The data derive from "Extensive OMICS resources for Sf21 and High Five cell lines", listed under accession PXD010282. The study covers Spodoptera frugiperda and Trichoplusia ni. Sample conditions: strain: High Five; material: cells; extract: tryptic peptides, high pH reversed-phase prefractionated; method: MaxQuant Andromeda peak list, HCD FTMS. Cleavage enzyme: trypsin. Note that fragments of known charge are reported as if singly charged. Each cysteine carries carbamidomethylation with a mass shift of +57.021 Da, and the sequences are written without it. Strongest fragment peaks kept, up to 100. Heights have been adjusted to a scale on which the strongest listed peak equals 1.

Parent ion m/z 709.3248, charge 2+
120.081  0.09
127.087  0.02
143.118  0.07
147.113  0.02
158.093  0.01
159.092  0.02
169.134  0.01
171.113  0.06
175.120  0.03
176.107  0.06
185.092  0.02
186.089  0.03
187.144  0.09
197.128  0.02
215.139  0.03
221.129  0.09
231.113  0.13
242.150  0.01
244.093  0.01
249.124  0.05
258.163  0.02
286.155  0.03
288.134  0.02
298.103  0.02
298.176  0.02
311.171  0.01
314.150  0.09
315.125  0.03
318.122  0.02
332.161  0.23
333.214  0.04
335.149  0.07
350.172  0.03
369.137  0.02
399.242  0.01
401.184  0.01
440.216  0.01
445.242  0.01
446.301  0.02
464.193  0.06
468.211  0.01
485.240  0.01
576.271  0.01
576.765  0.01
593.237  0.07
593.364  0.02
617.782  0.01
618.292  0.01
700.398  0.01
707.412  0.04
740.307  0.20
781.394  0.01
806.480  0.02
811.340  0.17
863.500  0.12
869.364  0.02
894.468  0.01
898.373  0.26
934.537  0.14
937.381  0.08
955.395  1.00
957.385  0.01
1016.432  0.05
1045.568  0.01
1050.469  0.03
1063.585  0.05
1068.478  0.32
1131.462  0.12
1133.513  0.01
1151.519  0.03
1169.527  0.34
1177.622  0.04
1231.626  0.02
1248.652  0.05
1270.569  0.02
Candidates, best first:
1. FTTLGSAFEECR - very high
Mods: only the fixed ones | Elemental formula: C61H92N16O21S | Share of listed intensity explained: 72% | Backbone bonds with an ion: 11 of 11 | Protein: Dipeptidyl peptidase 3 (LOC113495042, A0A7E5VMK3) | Residues: 539-550 | Protein's organism: Trichoplusia ni | Observed mass: 1416.635 Da
Fragment matches:
- F immonium, 120.081
- internal-LG-CO, 143.118
- y1-NH3+, 158.093
- internal-LG, 171.113
- y1+, 175.120
- internal-TL-CO, 187.144
- internal-TL-H2O, 197.128
- internal-TL, 215.139
- a2+, 221.129
- b2-H2O+, 231.113
- b2+, 249.124
- y2-NH3+, 318.122
- b3-H2O+, 332.161
- y2+, 335.149
- b3+, 350.172
- b4-H2O+, 445.242
- y3+, 464.193
- y4+, 593.237
- y5+, 740.307
- y6+, 811.340
- y7+, 898.373
- y8-H2O+, 937.381
- y8+, 955.395
- y9-H2O+, 1050.469
- y9+, 1068.478
- y10-H2O+, 1151.519
- y10+, 1169.527
- y11+, 1270.569